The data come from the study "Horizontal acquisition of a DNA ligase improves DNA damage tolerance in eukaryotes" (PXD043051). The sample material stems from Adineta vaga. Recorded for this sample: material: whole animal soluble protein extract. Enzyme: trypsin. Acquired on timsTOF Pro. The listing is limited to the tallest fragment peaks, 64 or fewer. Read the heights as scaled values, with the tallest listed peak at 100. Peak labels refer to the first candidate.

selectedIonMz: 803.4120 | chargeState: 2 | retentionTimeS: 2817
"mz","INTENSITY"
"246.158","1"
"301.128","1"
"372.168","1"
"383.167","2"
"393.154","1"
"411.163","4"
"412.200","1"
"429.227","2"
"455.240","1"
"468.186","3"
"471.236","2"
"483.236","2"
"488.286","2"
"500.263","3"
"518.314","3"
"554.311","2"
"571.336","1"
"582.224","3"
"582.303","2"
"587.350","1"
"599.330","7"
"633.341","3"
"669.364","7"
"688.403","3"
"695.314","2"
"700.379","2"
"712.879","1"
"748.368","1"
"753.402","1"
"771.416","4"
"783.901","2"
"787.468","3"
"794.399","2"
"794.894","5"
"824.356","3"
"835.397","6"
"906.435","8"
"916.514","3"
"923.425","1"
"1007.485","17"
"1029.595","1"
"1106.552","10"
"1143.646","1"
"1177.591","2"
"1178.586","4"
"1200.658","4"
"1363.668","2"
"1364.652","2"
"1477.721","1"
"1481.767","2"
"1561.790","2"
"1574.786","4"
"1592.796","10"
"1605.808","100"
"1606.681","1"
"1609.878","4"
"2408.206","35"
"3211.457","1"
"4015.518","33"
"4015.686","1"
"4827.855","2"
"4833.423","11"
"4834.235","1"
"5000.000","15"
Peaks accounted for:
  1605.808 prec
  1007.485 y9
  1106.552 y10
  906.435 y8
  599.330 b5
  835.397 y7
  794.894 prec-NH3++
  771.416 b7
  500.263 b4
  518.314 y4
  633.341 y5
  794.399 prec-H2O++
  429.227 b3
  1177.591 y11
  1363.668 y12
  483.236 b4-NH3
  700.379 b6
  582.303 b5-NH3
  471.236 internal NWAV
  1477.721 y13
  748.368 y6
  571.336 a5
  372.168 internal NWA
  753.402 b7-H2O
  412.200 b3-NH3
Proposed sequence: KNWAVTASDDMLVR - 99%
Modifications: none; Chemical formula: C69H112N20O22S; Precursor mass error: +7.1 ppm; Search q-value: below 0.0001; Measured neutral mass: 1604.809 Da; Residues the ladder does not order: M11-R14